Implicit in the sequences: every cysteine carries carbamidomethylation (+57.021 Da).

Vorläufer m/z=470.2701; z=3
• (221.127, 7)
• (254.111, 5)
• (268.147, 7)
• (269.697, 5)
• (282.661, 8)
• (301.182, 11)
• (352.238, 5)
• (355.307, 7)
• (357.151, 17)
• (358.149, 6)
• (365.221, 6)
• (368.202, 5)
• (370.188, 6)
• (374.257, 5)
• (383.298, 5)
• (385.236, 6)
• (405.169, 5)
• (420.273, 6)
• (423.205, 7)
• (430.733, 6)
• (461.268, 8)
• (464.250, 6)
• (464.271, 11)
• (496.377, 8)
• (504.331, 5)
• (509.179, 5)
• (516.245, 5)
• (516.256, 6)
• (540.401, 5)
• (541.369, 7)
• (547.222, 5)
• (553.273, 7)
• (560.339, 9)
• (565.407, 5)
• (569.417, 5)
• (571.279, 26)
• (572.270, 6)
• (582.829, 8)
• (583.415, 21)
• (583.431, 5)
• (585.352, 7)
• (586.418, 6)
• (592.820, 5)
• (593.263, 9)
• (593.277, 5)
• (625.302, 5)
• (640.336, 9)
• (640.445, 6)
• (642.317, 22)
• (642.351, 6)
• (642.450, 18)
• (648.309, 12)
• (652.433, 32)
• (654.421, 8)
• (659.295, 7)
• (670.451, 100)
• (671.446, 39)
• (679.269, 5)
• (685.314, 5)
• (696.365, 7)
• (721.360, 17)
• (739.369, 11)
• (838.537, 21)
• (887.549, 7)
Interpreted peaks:
| m/z | ion |
|---|---|
| 642.317 | b5 |
| 739.369 | b6 +P |
| 721.360 | b6-H2O |
| 464.271 | precursor-H2O(3+) |
Proposed sequence: IFSFFPVPVTVR
Conf.: low, 50%
Alternatives: LMFASGVVKLTSR (very low, 10%)
Observed mass: 1407.788 Da

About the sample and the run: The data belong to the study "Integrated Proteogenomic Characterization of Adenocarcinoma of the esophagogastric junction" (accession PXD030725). The specimen is from Homo sapiens. Conditions of this sample: material: esophagogastric junction tissue. The peptides result from digestion with trypsin. Mass spectrometer used: autoflex.